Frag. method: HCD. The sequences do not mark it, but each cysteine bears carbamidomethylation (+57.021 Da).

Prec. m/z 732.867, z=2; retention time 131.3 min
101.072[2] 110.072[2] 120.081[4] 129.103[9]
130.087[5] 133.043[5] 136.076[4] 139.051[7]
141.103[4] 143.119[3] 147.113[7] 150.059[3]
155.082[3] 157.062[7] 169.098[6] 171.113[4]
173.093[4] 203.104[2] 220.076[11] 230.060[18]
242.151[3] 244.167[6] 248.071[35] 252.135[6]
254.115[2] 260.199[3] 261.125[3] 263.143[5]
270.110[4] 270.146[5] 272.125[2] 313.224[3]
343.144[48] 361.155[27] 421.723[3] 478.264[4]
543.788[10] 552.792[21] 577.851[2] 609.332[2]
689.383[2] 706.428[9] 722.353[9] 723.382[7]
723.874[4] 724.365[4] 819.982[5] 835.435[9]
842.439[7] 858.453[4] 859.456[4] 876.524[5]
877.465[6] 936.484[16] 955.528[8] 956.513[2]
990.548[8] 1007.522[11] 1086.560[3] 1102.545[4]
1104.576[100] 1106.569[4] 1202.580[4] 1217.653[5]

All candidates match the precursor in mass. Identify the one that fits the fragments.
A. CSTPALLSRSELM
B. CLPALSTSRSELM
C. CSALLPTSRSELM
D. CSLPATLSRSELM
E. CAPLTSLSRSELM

Answer: D
Number of matched b and y ions: 8 for A, 4 for B, 7 for C, 13 for D and 5 for E.

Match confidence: 0.99
Ions assigned: 133.043: a1, 141.103: int(PA-28), 150.059: y1, 155.082: int(AT-18), 169.098: int(PA), 173.093: int(AT), 220.076: a2, 230.060: b2-18, 248.071: b2, 252.135: int(PAT-18), 263.143: y2, 270.146: int(PAT), 343.144: b3-18, 361.155: b3, 543.788: y10-18^2, 552.792: y10^2, 609.332: y11^2, 722.353: y6, 835.435: y7, 936.484: y8, 1007.522: y9, 1086.560: y10-18, 1104.576: y10, 1202.580: b11, 1217.653: y11